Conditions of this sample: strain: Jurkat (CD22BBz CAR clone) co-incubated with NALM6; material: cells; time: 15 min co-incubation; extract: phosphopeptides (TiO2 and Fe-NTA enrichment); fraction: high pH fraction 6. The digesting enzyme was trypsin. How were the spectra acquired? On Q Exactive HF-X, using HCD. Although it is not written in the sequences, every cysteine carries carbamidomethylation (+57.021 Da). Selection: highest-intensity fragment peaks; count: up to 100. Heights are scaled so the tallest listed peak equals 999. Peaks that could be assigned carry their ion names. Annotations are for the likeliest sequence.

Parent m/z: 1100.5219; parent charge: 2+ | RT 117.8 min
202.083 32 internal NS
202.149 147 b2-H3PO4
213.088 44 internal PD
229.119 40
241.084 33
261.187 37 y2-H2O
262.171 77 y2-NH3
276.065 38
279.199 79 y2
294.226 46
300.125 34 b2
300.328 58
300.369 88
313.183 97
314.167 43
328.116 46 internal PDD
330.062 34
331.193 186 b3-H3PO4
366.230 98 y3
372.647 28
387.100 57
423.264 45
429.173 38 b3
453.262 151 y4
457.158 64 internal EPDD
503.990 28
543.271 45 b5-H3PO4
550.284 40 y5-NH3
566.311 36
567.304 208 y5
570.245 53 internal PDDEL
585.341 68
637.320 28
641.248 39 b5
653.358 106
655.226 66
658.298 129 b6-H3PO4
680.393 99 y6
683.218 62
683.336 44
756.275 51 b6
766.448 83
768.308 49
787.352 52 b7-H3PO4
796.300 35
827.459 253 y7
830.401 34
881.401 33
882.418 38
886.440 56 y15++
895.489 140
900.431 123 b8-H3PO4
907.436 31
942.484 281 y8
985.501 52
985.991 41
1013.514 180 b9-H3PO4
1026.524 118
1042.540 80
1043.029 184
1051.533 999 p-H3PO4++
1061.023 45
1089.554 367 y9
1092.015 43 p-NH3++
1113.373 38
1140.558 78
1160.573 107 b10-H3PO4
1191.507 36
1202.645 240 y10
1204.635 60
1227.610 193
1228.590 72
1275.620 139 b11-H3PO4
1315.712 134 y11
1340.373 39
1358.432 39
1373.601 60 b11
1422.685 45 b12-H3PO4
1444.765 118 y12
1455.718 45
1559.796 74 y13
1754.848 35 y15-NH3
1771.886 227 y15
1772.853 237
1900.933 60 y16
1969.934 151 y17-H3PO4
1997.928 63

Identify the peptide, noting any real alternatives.
K[+4.0251]S[+79.9663]EPDDELLFDFLNSSQK[+4.0251] - 0.99